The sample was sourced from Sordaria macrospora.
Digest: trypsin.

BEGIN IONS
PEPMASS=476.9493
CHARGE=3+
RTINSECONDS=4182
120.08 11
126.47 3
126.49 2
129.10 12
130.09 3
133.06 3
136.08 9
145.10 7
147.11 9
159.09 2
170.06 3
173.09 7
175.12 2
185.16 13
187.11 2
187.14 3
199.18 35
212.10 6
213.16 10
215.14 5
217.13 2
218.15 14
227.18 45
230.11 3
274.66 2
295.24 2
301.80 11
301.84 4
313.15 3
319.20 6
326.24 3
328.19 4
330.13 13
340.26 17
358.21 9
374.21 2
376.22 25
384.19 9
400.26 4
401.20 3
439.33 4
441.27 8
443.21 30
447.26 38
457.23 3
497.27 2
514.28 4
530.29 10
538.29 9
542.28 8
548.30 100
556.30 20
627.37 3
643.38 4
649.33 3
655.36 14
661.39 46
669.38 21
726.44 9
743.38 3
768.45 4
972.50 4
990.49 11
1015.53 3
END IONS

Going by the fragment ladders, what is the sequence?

The precursor ion at m/z 476.9493 carries charge 3+, so its neutral mass is 1427.826 Da.

y ladder (C-terminus first), start = water + proton (19.018):
y1 147.11: +128.09 = K
y2 218.15: +71.04 = A
y3 319.20: +101.05 = T
y4 376.22: +57.02 = G
y5 447.26: +71.04 = A
y6 548.30: +101.04 = T
y7 661.39: +113.09 = L/I
From the final y ion to the whole peptide (MH+): 767.44 = a gap, not read here

Take a proton (1.007) as the start and read the b series from the N-terminus:
b2 227.18: +226.17 = maybe L/I + L/I
b3 340.26: +113.08 = L/I
b4 439.33: +99.07 = V
b6 669.38: +230.05 = maybe D + D
b7 768.45: +99.07 = V

From these steps alone: {226.17}LV{230.05}VLTAGTAK. Mass does not tell L from I, so L stands for either.

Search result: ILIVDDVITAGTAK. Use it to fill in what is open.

The gap of 226.17 is IL, calculated 226.168.
The gap of 230.05 is DD, calculated 230.054.
Calculated mass 1427.824 Da; observed 1427.826 Da.

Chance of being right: 99%
Peak assignments: 548.30 -> y6, 661.39 -> y7, 227.18 -> b2, 447.26 -> y5, 199.18 -> a2, 443.21 -> internal-IVDD, 376.22 -> y4, 669.38 -> b6, 340.26 -> b3, 218.15 -> y2, 330.13 -> internal-VDD, 185.16 -> internal-IV-CO, 129.10 -> y1-H2O, 213.16 -> internal-IV, 530.29 -> y6-H2O, 147.11 -> y1, 358.21 -> y4-H2O, 145.10 -> internal-TA-CO, 173.09 -> internal-TA, 319.20 -> y3, 212.10 -> internal-TAG-H2O, 215.14 -> internal-IT, 768.45 -> b7, 439.33 -> b4, 328.19 -> internal-IVD, 643.38 -> y7-H2O, 972.50 -> y10-H2O, 326.24 -> internal-LIV, 187.14 -> internal-IT-CO, 230.11 -> internal-TAG, 130.09 -> y1-NH3, 274.66 -> y6(2+)